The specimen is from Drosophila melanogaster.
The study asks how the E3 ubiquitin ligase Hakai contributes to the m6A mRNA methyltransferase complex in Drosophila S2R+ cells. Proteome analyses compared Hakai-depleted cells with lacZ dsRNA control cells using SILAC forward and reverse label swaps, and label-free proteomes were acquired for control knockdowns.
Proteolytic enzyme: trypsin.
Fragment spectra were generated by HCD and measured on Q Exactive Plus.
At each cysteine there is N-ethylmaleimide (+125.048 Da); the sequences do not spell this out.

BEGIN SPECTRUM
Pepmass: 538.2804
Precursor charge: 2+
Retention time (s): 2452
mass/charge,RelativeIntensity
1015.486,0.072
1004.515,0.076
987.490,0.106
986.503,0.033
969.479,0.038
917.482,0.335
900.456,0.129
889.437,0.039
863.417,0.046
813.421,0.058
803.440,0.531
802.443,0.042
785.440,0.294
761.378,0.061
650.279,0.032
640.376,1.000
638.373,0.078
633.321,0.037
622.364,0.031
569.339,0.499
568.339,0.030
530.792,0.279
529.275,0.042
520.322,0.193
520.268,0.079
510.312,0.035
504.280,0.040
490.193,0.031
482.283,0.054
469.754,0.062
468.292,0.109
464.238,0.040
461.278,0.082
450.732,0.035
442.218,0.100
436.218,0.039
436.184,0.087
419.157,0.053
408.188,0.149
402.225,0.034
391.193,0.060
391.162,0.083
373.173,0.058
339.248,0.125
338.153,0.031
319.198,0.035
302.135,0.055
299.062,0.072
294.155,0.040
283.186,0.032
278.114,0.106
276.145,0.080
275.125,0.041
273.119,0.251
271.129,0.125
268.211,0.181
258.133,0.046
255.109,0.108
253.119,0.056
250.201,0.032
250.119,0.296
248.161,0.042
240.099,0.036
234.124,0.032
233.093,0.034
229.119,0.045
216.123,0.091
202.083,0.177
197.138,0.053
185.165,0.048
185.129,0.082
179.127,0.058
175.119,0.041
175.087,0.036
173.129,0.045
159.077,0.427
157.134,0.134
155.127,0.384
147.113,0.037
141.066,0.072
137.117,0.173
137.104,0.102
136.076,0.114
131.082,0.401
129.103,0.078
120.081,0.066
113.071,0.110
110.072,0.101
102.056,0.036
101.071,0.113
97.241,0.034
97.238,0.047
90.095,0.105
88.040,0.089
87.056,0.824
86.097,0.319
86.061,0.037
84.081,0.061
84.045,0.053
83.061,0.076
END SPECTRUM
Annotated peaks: y1 at 155.127; y2 at 268.211; y3 at 339.248; y4 at 468.292; y5 at 569.339; y6 at 640.376; y7 at 803.440; y7++ at 402.225; y8 at 917.482; y9 at 1004.515; b2 at 159.077; b3 at 273.119; b4 at 436.184; y1-H2O at 137.117; y2-H2O at 250.201; y6-H2O at 622.364; y8-NH3 at 900.456; y8-NH3++ at 450.732; y9-H2O at 986.503; y9-NH3 at 987.490; b2-H2O at 141.066; b3-H2O at 255.109; b4-NH3 at 419.157; b5-NH3 at 490.193; a2 at 131.082; a4 at 408.188; prec-H2O++ at 529.275; AL-CO internal at 157.134; AL internal at 185.129; SN internal at 202.083; NY-CO internal at 250.119; NY internal at 278.114; ATE internal at 302.135; ATEA internal at 373.173; imm. E-H2O at 84.045; imm. L/I at 86.097; imm. N at 87.056; imm. E at 102.056; imm. Y at 136.076
Matches:
1. ASNYATEALK(+8) - 99%
PTMs: a heavy SILAC label on K10 | Intensity explained: 65% | Species: Drosophila melanogaster | Precursor neutral mass: 1074.546 Da | Stretches of unproven order: none